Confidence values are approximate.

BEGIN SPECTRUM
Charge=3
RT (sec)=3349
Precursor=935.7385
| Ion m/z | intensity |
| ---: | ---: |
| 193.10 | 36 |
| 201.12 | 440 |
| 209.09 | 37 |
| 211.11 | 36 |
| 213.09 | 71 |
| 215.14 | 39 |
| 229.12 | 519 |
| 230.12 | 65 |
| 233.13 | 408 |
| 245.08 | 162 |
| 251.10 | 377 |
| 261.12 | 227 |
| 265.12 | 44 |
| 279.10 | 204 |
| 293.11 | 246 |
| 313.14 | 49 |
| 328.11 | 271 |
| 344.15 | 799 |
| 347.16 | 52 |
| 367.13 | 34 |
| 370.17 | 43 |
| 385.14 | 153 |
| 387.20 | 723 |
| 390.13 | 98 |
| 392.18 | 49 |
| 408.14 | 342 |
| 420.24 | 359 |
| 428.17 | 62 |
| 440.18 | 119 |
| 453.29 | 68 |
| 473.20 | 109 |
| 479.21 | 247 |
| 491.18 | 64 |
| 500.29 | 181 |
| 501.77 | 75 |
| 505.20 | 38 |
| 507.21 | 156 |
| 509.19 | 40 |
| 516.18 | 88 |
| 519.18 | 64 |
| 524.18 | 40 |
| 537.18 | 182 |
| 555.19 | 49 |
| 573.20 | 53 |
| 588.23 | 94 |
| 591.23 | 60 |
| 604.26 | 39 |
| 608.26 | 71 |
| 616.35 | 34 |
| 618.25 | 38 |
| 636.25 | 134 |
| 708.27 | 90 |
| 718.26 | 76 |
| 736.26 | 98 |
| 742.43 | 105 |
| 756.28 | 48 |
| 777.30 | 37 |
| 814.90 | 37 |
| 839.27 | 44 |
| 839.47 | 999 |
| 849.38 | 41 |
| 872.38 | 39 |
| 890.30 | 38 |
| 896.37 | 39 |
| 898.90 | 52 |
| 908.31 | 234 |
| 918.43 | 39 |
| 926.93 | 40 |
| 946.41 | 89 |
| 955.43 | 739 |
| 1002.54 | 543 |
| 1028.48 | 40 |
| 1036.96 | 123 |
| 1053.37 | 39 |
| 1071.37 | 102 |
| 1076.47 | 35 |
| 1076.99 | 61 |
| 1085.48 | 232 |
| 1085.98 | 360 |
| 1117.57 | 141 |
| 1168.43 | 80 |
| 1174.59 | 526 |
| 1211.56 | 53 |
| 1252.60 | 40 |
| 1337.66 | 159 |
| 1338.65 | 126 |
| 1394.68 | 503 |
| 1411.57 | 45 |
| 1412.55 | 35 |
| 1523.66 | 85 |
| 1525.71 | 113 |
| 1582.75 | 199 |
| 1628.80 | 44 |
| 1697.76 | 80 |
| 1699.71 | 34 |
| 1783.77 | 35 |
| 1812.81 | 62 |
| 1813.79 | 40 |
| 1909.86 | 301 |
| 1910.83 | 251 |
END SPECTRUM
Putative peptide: VEDYEPYPDDGMGYGDYPK[+114.0429]LPDR
Conf.: secure
Also possible: none in contention
Formula: C124H173N29O44S; Theoretical neutral mass: 2804.1912 Da; Cleavages seen: 19 of 22; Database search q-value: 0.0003; Protein match: NADH dehydrogenase [ubiquinone] 1 beta subcomplex subunit 8, mitochondrial (NDUFB8, O95169); Location: 59-81; Protein's organism: Homo sapiens; Residues the ladder does not order: V1-E2, P21-R23
Marked peaks: 387.20: y3; 500.29: y4; 742.43: y5; 839.47: y6; 420.24: y6 2+; 1002.54: y7; 501.77: y7 2+; 1117.57: y8; 1174.59: y9; 1337.66: y10; 1394.68: y11; 1525.71: y12; 1582.75: y13; 1697.76: y14; 849.38: y14 2+; 1812.81: y15; 1909.86: y16; 955.43: y16 2+; 1036.96: y17 2+; 1085.48: y18 2+; 229.12: b2; 344.15: b3; 507.21: b4; 636.25: b5; 896.37: b7; 370.17: y3-NH3; 946.41: y16-H2O 2+; 1076.47: y18-H2O 2+; 211.11: b2-H2O; 201.12: a2; 479.21: a4; 608.26: a5; 213.09: PD internal; 233.13: PY-CO internal; 245.08: ED internal; 251.10: DY-CO internal; 261.12: PY internal; 265.12: YE-CO internal; 279.10: DY internal; 293.11: YE internal; 328.11: PDD internal; 385.14: PDDG internal; 390.13: EDY-H2O internal; 408.14: EDY internal; 453.29: PK[+114.0429]L internal; 491.18: YPDD internal; 505.20: DYEP internal; 516.18: PDDGM internal; 537.18: EDYE internal; 573.20: PDDGMG internal; 588.23: PYPDD internal; 616.35: YPK[+114.0429]L internal; 1085.98: y18 2+ M+1

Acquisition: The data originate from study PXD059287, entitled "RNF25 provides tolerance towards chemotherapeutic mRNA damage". The sample originates from Homo sapiens. Experimental condition: strain: HAP1; material: cells; dose: 5 µM; time: 4 hours; extract: diGly (ubiquitin remnant) peptide enrichment. Proteins were subjected to digestion with trypsin. Measured on Q Exactive Plus (HCD).